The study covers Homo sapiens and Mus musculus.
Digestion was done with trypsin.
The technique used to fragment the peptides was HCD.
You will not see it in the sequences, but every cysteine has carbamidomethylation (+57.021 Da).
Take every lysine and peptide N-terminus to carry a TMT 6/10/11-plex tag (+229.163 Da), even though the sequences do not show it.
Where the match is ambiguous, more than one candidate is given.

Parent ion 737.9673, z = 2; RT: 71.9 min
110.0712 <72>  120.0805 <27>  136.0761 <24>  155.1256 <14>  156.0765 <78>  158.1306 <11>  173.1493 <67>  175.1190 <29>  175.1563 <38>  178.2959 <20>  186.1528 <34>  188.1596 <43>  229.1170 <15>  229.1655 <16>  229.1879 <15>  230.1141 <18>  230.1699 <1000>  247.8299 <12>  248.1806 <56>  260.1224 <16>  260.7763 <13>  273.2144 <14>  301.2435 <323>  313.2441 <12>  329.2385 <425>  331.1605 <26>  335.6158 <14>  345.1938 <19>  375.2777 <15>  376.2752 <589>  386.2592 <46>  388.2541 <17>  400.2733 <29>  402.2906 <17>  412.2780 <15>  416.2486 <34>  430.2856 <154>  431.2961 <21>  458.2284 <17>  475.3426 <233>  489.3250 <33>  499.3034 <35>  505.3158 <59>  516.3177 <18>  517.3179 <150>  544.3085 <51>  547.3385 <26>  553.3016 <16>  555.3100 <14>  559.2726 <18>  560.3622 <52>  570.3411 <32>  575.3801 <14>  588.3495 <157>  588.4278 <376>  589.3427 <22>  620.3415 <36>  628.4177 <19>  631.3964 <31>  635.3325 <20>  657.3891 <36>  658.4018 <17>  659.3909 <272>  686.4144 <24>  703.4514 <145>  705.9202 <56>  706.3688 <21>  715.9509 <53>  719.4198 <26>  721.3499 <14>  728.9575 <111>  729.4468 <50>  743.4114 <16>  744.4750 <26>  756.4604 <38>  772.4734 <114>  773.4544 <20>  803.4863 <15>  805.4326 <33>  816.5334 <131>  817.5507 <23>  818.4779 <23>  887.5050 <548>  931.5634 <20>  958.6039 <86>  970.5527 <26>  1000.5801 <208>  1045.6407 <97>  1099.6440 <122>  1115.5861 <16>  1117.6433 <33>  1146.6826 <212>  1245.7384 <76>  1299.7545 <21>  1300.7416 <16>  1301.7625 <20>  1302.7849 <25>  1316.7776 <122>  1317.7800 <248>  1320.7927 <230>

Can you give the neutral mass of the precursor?
The expression (m/z − 1.00728) × 2 evaluates to 1473.920 Da.

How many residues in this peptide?
A total of 10 residues.

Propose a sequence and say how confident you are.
{"VTSAALDLVK": 0.99}

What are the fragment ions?
229.1170 [int(LD)] | 230.1141 [int(SAA)] | 230.1699 [tag ion] | 260.1224 [int(TSA)] | 301.2435 [a1] | 329.2385 [b1] | 331.1605 [int(TSAA)] | 376.2752 [y1] | 402.2906 [a2] | 412.2780 [b2-H2O] | 430.2856 [b2] | 475.3426 [y2] | 489.3250 [a3] | 499.3034 [b3-H2O] | 517.3179 [b3] | 560.3622 [a4] | 570.3411 [b4-H2O] | 588.3495 [b4] | 588.4278 [y3] | 631.3964 [a5] | 659.3909 [b5] | 703.4514 [y4] | 728.9575 [precursor-H2O 2+] | 729.4468 [precursor-NH3 2+] | 744.4750 [a6] | 772.4734 [b6] | 816.5334 [y5] | 887.5050 [b7] | 958.6039 [y7] | 1000.5801 [b8] | 1045.6407 [y8] | 1099.6440 [b9] | 1146.6826 [y9]

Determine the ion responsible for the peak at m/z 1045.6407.
The peak at m/z 1045.6407 is assigned to y8, which represents the last 8 residues (SAALDLVK), charge 1+.

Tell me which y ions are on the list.
y1, y2, y3, y4, y5, y7, y8 and y9.

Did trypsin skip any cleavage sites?
No missed sites.